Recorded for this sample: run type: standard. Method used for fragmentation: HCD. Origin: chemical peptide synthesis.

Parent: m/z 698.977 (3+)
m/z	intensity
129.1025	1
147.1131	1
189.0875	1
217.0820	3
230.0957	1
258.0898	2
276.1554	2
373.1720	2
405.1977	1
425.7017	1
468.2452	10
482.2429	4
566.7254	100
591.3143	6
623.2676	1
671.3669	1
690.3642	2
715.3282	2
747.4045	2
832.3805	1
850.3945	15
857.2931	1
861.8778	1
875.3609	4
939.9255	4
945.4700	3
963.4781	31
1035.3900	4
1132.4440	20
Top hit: TDGVKYEGLPC[Carbamidomethyl]C[Carbamidomethyl]FYEEK - firm
Molecular formula: C92H135N21O31S2; Theoretical neutral mass: 2093.9074 Da; Explained intensity: 91%; Precursor neutral mass: 2093.909 Da
Marked peaks:
129.1025	1	y1-H2O
147.1131	1	y1
189.0875	1	a2
217.0820	3	b2
230.0957	1	internal PC[Carbamidomethyl]-CO
258.0898	2	internal PC[Carbamidomethyl]
276.1554	2	y2
373.1720	2	b4
405.1977	1	y3
425.7017	1	b8++
468.2452	10	n/a
482.2429	4	b9++
566.7254	100	y8++
591.3143	6	n/a
623.2676	1	y9++
671.3669	1	n/a
690.3642	2	n/a
715.3282	2	y5
747.4045	2	n/a
832.3805	1	b8-H2O
850.3945	15	b8
857.2931	1	internal PC[Carbamidomethyl]C[Carbamidomethyl]FYE
861.8778	1	y13++
875.3609	4	y6
939.9255	4	y15++
945.4700	3	b9-H2O
963.4781	31	b9
1035.3900	4	y7
1132.4440	20	y8